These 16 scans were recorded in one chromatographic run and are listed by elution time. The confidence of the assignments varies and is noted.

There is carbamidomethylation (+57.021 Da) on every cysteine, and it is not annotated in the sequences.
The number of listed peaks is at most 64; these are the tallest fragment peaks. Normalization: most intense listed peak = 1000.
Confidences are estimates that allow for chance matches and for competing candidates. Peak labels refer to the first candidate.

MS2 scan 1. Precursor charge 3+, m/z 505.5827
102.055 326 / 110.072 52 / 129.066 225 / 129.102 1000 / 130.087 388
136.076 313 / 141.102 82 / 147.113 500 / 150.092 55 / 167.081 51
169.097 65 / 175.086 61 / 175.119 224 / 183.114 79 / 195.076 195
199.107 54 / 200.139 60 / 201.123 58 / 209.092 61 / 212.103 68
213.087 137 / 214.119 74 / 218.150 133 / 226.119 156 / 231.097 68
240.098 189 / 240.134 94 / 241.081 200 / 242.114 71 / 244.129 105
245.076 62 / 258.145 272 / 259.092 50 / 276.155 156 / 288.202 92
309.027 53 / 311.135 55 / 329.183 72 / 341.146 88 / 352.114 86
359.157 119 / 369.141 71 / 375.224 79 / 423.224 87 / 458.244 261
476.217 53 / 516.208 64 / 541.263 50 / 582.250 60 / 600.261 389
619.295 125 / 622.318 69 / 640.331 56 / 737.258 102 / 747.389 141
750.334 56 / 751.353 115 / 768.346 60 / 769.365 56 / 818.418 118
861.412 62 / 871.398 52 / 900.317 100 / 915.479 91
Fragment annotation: 147.113 -> y1, 276.155 -> y2, 375.224 -> y3, 619.295 -> y5, 747.389 -> y6, 818.418 -> y7, 915.479 -> y8, 458.244 -> y8^2, 242.114 -> b2, 600.261 -> b5, 768.346 -> b7, 129.102 -> y1-H2O, 130.087 -> y1-NH3, 258.145 -> y2-H2O, 582.250 -> b5-H2O, 214.119 -> a2, 329.183 -> internal AKE, 359.157 -> internal DKD, 541.263 -> internal PAKED, 640.331 -> internal PAKEDV, 102.055 -> imm. E
Best hit: [+27.9949]-NVDKDPAKEDVEK - 0.85
PTMs: formylation on the N-terminus | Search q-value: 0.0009 | From protein: SWI/SNF-related matrix-associated actin-dependent regulator of chromatin subfamily A member 2 (SMARCA2, P51531) | Neutral mass: 1513.726 Da

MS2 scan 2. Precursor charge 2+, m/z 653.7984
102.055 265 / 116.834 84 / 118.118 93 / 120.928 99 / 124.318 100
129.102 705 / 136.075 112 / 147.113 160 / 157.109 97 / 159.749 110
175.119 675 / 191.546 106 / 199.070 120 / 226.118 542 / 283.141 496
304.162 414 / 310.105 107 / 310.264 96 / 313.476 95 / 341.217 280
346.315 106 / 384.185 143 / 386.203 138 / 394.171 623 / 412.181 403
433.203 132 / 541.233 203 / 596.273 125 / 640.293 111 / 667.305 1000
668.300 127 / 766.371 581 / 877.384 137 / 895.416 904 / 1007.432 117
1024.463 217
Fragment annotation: 175.119 -> y1, 304.162 -> y2, 433.203 -> y3, 596.273 -> y4, 667.305 -> y5, 766.371 -> y6, 895.416 -> y7, 1024.463 -> y8, 283.141 -> b3, 412.181 -> b4, 541.233 -> b5, 640.293 -> b6, 157.109 -> y1-H2O, 1007.432 -> y8-NH3, 394.171 -> b4-H2O, 384.185 -> a4, 226.118 -> internal D[-18.0106]K, 102.055 -> imm. E, 136.075 -> imm. Y
Best hit: GD[-18.0106]KEEVAYEER - 0.85
PTMs: dehydration on D2 | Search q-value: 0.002 | From protein: Heme-binding protein 1 (HEBP1, Q9NRV9) | Neutral mass: 1305.582 Da

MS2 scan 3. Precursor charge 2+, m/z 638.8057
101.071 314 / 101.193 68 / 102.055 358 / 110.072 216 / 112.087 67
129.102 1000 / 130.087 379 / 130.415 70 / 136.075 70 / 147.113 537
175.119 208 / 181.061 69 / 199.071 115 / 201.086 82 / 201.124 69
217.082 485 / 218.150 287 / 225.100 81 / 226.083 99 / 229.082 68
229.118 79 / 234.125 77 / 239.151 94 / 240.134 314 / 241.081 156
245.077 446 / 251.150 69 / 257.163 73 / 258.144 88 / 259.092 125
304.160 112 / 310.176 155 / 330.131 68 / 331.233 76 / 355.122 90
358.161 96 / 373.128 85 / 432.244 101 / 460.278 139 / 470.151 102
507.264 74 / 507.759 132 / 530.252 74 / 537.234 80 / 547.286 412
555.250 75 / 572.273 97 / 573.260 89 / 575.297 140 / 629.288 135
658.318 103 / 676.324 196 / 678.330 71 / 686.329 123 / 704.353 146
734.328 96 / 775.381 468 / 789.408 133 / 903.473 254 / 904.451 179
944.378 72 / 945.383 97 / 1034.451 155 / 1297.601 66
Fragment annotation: 147.113 -> y1, 218.150 -> y2, 331.233 -> y3, 460.278 -> y4, 575.297 -> y5, 704.353 -> y6, 775.381 -> y7, 903.473 -> y8, 245.077 -> b2, 373.128 -> b3, 572.273 -> b5, 945.383 -> b8, 129.102 -> y1-H2O, 130.087 -> y1-NH3, 201.124 -> y2-NH3, 686.329 -> y6-H2O, 507.264 -> y9-H2O^2, 507.759 -> y9-NH3^2, 355.122 -> b3-H2O, 555.250 -> b5-NH3, 217.082 -> a2, 358.161 -> internal DEL, 101.071 -> imm. Q, 102.055 -> imm. E
Best hit: DEQKAEDELAK at M+1 - 0.99
PTMs: none | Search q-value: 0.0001 | From protein: Calmodulin-regulated spectrin-associated protein 1 (CAMSAP1, Q5T5Y3) | Neutral mass: 1275.597 Da (M+1 peak)

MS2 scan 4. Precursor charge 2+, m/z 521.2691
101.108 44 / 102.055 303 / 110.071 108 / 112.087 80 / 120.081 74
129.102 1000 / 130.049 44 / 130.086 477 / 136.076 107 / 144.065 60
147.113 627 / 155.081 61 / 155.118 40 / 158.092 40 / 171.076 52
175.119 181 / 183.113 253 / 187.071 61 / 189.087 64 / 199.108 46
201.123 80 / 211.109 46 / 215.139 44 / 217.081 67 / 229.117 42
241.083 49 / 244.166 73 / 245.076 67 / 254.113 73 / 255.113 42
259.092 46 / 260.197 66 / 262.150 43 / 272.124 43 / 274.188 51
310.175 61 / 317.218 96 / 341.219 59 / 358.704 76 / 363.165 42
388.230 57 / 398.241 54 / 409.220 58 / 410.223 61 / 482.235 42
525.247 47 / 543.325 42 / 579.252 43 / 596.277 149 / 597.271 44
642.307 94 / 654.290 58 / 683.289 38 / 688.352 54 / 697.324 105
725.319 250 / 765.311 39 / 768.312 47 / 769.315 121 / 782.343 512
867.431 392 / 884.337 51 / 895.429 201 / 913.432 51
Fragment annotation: 147.113 -> y1, 260.197 -> y2, 317.218 -> y3, 358.704 -> y6^2, 229.117 -> b2, 482.235 -> b4, 596.277 -> b5, 725.319 -> b6, 363.165 -> b6^2, 782.343 -> b7, 895.429 -> b8, 129.102 -> y1-H2O, 130.086 -> y1-NH3, 211.109 -> b2-H2O, 579.252 -> b5-NH3, 765.311 -> b7-NH3, 102.055 -> a1, 201.123 -> a2, 697.324 -> a6, 867.431 -> a8, 187.071 -> internal EG, 101.108 -> imm. K, 112.087 -> imm. R-NH3
Best hit: EVD[-18.0106]RNEGLK - 0.80
Neutral mass: 1040.524 Da

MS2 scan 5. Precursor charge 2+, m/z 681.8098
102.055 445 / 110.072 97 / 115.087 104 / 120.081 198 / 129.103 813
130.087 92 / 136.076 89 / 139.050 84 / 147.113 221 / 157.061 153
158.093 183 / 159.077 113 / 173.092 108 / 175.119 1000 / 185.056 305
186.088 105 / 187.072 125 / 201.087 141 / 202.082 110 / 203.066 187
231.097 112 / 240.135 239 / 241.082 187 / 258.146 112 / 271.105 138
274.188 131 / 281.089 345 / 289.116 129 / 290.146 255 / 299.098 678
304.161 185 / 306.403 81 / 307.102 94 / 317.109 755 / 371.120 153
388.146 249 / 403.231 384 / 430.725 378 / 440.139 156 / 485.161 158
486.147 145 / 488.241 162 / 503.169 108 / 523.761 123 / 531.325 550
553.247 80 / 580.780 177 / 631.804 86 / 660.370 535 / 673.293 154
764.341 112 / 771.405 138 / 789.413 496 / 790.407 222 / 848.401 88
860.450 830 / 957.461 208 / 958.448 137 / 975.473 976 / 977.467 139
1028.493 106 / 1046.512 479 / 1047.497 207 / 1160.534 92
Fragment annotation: 175.119 -> y1, 290.146 -> y2, 403.231 -> y3, 531.325 -> y4, 660.370 -> y5, 789.413 -> y6, 860.450 -> y7, 430.725 -> y7^2, 975.473 -> y8, 488.241 -> y8^2, 1046.512 -> y9, 523.761 -> y9^2, 580.780 -> y10^2, 203.066 -> b2, 317.109 -> b3, 388.146 -> b4, 503.169 -> b5, 158.093 -> y1-NH3, 771.405 -> y6-H2O, 957.461 -> y8-H2O, 958.448 -> y8-NH3, 1028.493 -> y9-H2O, 185.056 -> b2-H2O, 299.098 -> b3-H2O, 371.120 -> b4-NH3, 485.161 -> b5-H2O, 486.147 -> b5-NH3, 289.116 -> a3, 673.293 -> precursor-NH3^2, 159.077 -> internal AD-CO, 173.092 -> internal AE-CO, 186.088 -> internal NA, 187.072 -> internal AD, 201.087 -> internal AE, 202.082 -> internal SN, 240.135 -> internal EK-H2O, 258.146 -> internal EK, 102.055 -> imm. E
Best hit: [+27.9949]-SSNADAEEKLDR - 0.90
PTMs: formylation on the N-terminus | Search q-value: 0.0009 | From protein: Polyglutamine-binding protein 1 (PQBP1, O60828) | Neutral mass: 1361.605 Da

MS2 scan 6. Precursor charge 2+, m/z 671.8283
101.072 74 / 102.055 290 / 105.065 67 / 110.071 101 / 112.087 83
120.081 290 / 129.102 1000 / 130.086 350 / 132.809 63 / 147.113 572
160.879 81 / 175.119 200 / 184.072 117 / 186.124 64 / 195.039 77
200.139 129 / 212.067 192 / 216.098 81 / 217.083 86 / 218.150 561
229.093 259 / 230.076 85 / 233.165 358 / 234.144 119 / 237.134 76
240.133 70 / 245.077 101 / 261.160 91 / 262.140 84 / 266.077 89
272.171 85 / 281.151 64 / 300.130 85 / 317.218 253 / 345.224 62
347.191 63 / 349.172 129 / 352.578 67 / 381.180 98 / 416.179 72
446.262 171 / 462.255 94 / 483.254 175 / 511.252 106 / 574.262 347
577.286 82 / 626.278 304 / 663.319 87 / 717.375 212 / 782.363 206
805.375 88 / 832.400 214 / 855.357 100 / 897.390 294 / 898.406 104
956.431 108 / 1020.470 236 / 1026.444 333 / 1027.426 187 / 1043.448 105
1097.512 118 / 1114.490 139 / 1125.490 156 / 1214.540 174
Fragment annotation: 147.113 -> y1, 218.150 -> y2, 317.218 -> y3, 446.262 -> y4, 717.375 -> y7, 832.400 -> y8, 1214.540 -> y12, 186.124 -> b2, 511.252 -> b5, 626.278 -> b6, 782.363 -> b8, 897.390 -> b9, 1026.444 -> b10, 1125.490 -> b11, 129.102 -> y1-H2O, 130.086 -> y1-NH3, 200.139 -> y2-H2O, 483.254 -> a5, 1097.512 -> a11, 663.319 -> precursor-NH3^2, 102.055 -> imm. E
Best hit: KGD[-18.0106]EVDGVDEVAK - 0.65 / KGDE[-18.0106]VDGVDEVAK - 0.20
The peaks do not settle the modification site.
From protein: Poly [ADP-ribose] polymerase 1 (PARP1, P09874) | Neutral mass: 1341.642 Da

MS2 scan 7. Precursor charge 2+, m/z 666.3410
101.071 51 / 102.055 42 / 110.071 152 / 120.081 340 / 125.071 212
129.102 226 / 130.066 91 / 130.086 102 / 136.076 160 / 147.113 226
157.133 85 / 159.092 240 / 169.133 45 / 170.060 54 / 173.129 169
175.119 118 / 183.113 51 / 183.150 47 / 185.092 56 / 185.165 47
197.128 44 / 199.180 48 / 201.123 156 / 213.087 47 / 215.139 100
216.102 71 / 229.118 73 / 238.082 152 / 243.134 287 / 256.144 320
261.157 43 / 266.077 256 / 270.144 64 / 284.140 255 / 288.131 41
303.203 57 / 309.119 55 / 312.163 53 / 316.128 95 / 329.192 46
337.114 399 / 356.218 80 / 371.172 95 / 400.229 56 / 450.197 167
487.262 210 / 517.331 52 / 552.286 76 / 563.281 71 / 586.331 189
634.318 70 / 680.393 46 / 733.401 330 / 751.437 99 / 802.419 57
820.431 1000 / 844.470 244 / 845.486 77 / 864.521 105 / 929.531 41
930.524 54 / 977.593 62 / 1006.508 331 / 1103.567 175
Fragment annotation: 175.119 -> y1, 329.192 -> y3, 400.229 -> y4, 487.262 -> y5, 586.331 -> y6, 733.401 -> y7, 820.431 -> y8, 1006.508 -> y9, 1103.567 -> y10, 552.286 -> y10^2, 229.118 -> b2, 312.163 -> y3-NH3, 802.419 -> y8-H2O, 201.123 -> a2, 371.172 -> internal PWS, 120.081 -> imm. F, 159.092 -> imm. W
Best hit: IDPWSFVSAGPR - 0.99
PTMs: none | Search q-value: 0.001 | From protein: Mitogen-activated protein kinase kinase kinase 11 (MAP3K11, Q16584) | Neutral mass: 1330.667 Da

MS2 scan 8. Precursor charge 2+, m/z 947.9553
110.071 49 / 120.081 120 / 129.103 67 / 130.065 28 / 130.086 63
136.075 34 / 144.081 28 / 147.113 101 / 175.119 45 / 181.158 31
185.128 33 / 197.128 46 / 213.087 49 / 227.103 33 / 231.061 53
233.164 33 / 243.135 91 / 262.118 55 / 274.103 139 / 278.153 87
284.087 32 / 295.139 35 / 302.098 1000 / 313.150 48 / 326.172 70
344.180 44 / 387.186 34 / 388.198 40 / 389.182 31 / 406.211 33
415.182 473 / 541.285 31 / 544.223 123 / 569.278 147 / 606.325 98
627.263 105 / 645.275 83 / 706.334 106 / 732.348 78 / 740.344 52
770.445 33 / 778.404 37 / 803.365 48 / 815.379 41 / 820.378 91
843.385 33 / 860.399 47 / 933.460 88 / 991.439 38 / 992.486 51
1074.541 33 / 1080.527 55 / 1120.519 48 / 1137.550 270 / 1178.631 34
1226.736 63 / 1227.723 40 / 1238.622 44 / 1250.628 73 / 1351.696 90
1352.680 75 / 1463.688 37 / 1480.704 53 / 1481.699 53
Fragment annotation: 147.113 -> y1, 278.153 -> y2, 406.211 -> y3, 569.278 -> y4, 706.334 -> y5, 820.378 -> y6, 933.460 -> y7, 1080.527 -> y8, 1137.550 -> y9, 1250.628 -> y10, 231.061 -> b2, 302.098 -> b3, 415.182 -> b4, 544.223 -> b5, 645.275 -> b6, 815.379 -> b8, 129.103 -> y1-H2O, 130.086 -> y1-NH3, 388.198 -> y3-H2O, 389.182 -> y3-NH3, 1120.519 -> y9-NH3, 1463.688 -> y12-NH3, 732.348 -> y12-NH3^2, 284.087 -> b3-H2O, 627.263 -> b6-H2O, 740.344 -> b7-H2O, 274.103 -> a3, 387.186 -> a4, 185.128 -> internal AL, 243.135 -> internal LE, 326.172 -> internal LET-H2O, 344.180 -> internal LET, 110.071 -> imm. H, 120.081 -> imm. F, 136.075 -> imm. Y
Best hit: [+27.9949]-SDALETLGFLNHYQMK - 0.90
PTMs: formylation on the N-terminus | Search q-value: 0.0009 | From protein: Heterogeneous nuclear ribonucleoprotein L (HNRNPL, P14866) | Neutral mass: 1893.896 Da

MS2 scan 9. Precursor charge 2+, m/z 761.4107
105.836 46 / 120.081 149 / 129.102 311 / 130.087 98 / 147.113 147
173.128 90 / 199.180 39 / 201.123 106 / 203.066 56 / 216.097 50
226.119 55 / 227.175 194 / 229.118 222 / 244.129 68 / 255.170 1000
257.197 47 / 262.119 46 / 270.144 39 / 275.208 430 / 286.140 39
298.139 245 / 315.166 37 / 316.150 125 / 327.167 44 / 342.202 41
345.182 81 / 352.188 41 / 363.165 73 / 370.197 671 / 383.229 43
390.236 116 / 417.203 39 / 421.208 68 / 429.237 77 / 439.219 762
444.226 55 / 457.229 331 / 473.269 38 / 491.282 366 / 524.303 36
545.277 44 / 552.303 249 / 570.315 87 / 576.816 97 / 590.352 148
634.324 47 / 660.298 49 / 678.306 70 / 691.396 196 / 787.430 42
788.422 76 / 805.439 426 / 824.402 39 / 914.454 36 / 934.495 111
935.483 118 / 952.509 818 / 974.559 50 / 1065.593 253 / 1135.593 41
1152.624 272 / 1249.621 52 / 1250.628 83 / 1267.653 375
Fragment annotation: 147.113 -> y1, 275.208 -> y2, 390.236 -> y3, 491.282 -> y4, 590.352 -> y5, 691.396 -> y6, 805.439 -> y7, 952.509 -> y8, 1065.593 -> y9, 1152.624 -> y10, 576.816 -> y10^2, 1267.653 -> y11, 634.324 -> y11^2, 255.170 -> b2, 370.197 -> b3, 457.229 -> b4, 570.315 -> b5, 129.102 -> y1-H2O, 130.087 -> y1-NH3, 257.197 -> y2-H2O, 473.269 -> y4-H2O, 787.430 -> y7-H2O, 788.422 -> y7-NH3, 934.495 -> y8-H2O, 935.483 -> y8-NH3, 1135.593 -> y10-NH3, 1250.628 -> y11-NH3, 352.188 -> b3-H2O, 439.219 -> b4-H2O, 552.303 -> b5-H2O, 914.454 -> b8-H2O, 227.175 -> a2, 342.202 -> a3, 429.237 -> a4, 173.128 -> internal SL-CO, 201.123 -> internal SL, 203.066 -> internal DS, 216.097 -> internal NT, 229.118 -> internal ID, 244.129 -> internal DK, 262.119 -> internal FN, 298.139 -> internal IDS-H2O, 315.166 -> internal NTV, 316.150 -> internal IDS, 363.165 -> internal FNT, 120.081 -> imm. F
Best hit: [+27.9949]-IIDSLFNTVTDKK - 0.85
PTMs: formylation on the N-terminus | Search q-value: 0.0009 | From protein: UDP-glucose 6-dehydrogenase (UGDH, O60701) | Neutral mass: 1520.807 Da

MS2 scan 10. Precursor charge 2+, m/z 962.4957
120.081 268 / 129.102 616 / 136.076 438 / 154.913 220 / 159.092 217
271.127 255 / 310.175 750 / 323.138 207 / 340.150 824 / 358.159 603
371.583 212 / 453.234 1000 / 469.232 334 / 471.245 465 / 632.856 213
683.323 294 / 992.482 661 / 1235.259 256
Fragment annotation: 310.175 -> y2, 992.482 -> y8, 271.127 -> b2, 358.159 -> b3, 471.245 -> b4, 129.102 -> y1-H2O, 340.150 -> b3-H2O, 453.234 -> b4-H2O, 683.323 -> internal PEELVD, 120.081 -> imm. F, 136.076 -> imm. Y, 159.092 -> imm. W
Best hit: [+27.9949]-EISLWFKPEELVDYK - 0.40
Neutral mass: 1922.977 Da

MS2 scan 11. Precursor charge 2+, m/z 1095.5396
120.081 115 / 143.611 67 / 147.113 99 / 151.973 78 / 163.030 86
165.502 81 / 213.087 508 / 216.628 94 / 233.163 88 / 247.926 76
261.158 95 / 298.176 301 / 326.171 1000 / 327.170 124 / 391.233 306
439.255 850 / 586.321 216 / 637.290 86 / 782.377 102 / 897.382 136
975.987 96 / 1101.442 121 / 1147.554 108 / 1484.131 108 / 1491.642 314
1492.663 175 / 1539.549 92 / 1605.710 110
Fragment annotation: 147.113 -> y1, 391.233 -> y3, 782.377 -> y6, 897.382 -> y7, 1147.554 -> y9, 213.087 -> b2, 326.171 -> b3, 439.255 -> b4, 586.321 -> b5, 298.176 -> a3, 233.163 -> internal IF-CO, 261.158 -> internal IF, 120.081 -> imm. F
Best hit: [+27.9949]-SPIIFIGTGEHIDDFEPFK - 0.90
PTMs: formylation on the N-terminus | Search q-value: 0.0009 | From protein: Signal recognition particle subunit SRP54 (SRP54, P61011) | Neutral mass: 2189.065 Da

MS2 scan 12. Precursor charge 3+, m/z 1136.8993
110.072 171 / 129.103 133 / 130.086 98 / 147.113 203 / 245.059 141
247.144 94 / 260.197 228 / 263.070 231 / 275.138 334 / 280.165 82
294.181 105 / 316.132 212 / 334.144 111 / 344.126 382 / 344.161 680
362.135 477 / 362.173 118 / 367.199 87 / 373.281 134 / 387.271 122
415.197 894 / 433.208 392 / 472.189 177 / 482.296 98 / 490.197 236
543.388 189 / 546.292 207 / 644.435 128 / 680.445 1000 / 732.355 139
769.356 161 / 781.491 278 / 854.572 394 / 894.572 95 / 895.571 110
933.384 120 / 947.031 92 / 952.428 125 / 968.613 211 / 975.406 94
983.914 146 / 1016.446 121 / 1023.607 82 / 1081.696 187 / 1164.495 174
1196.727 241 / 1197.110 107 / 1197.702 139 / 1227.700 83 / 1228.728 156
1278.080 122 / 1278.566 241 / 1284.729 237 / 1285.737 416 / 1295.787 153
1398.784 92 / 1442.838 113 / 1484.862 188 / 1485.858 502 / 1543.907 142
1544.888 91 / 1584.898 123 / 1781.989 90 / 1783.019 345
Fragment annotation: 147.113 -> y1, 260.197 -> y2, 373.281 -> y3, 543.388 -> y5, 644.435 -> y6, 854.572 -> y8, 968.613 -> y9, 1081.696 -> y10, 1196.727 -> y11, 1295.787 -> y12, 1442.838 -> y13, 1543.907 -> y14, 1197.110 -> y21^2, 275.138 -> b2, 362.173 -> b3, 433.208 -> b4, 546.292 -> b5, 732.355 -> b7, 1016.446 -> b9, 933.384 -> b16^2, 983.914 -> b17^2, 1164.495 -> b20^2, 129.103 -> y1-H2O, 130.086 -> y1-NH3, 344.161 -> b3-H2O, 415.197 -> b4-H2O, 975.406 -> b17-NH3^2, 247.144 -> a2, 482.296 -> internal PLTGI, 110.072 -> imm. H
Best hit: [+27.9949]-FVSAIEGM[+15.9949]HPNQEDHETFVDINPLTGIILK - 0.85
PTMs: formylation on the N-terminus and oxidation on M8 | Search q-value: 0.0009 | From protein: Lysosome membrane protein 2 (SCARB2, Q14108) | Neutral mass: 3407.676 Da

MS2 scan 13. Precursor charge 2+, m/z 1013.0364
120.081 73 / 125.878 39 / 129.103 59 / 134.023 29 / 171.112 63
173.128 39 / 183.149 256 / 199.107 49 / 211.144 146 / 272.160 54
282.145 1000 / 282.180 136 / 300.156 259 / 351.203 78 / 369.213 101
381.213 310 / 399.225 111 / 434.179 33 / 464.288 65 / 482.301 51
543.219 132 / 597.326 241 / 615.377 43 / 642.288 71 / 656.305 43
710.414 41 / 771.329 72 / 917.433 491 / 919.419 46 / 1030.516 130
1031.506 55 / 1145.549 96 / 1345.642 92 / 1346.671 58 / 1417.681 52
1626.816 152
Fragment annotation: 917.433 -> y8, 1030.516 -> y9, 1145.549 -> y10, 1345.642 -> y12, 1626.816 -> y15, 199.107 -> b2, 300.156 -> b3, 399.225 -> b4, 129.103 -> y1-H2O, 282.145 -> b3-H2O, 381.213 -> b4-H2O, 171.112 -> a2, 272.160 -> a3, 183.149 -> internal PI-CO, 211.144 -> internal PI, 282.180 -> internal PIA, 369.213 -> internal PIAS, 543.219 -> internal PSGWD, 597.326 -> internal PIASID, 642.288 -> internal PSGWDV
Best hit: [+27.9949]-GLTVPIASIDIPSGWDVEK - 0.35
Neutral mass: 2024.058 Da

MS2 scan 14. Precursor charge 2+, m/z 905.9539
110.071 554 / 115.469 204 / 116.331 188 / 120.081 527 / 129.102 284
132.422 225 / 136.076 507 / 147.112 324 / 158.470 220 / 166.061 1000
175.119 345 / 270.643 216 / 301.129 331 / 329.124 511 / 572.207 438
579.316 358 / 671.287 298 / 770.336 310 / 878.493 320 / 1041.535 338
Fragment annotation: 147.112 -> y1, 579.316 -> y5, 878.493 -> y8, 166.061 -> b1, 329.124 -> b2, 572.207 -> b5, 671.287 -> b6, 770.336 -> b7, 129.102 -> y1-H2O, 301.129 -> a2, 110.071 -> imm. H, 120.081 -> imm. F, 136.076 -> imm. Y
Best hit: [+27.9949]-HYAGDVVYSVIGFIDK - 0.80
Neutral mass: 1809.893 Da

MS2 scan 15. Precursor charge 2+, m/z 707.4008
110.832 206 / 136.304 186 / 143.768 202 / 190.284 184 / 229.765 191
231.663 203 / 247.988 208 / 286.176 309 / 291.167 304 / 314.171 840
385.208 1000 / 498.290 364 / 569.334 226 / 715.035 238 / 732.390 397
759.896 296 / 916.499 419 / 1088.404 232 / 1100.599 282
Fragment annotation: 291.167 -> y3, 732.390 -> y7, 916.499 -> y9, 314.171 -> b3, 385.208 -> b4, 498.290 -> b5, 569.334 -> b6, 286.176 -> a3
Best hit: [+27.9949]-TALALAIAQELGSK - 0.40
Neutral mass: 1412.787 Da

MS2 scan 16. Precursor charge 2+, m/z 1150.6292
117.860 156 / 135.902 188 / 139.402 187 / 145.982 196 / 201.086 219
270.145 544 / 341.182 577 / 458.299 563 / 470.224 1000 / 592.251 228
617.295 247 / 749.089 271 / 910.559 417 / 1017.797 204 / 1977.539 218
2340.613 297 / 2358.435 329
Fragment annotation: 458.299 -> y4, 910.559 -> y8, 270.145 -> b2, 341.182 -> b3, 470.224 -> b4, 617.295 -> b5, 201.086 -> internal AE
Best hit: [+27.9949]-QLAEFVPLDYSVPIEIPTIK - 0.40
Neutral mass: 2299.244 Da

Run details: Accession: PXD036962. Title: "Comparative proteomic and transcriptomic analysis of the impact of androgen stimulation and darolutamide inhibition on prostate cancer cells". Sample origin: Homo sapiens. Recorded for this sample: strain: VCaP; material: prostate cancer cell line. Digested with trypsin. Note that the data were acquired on Q Exactive Plus with HCD fragmentation.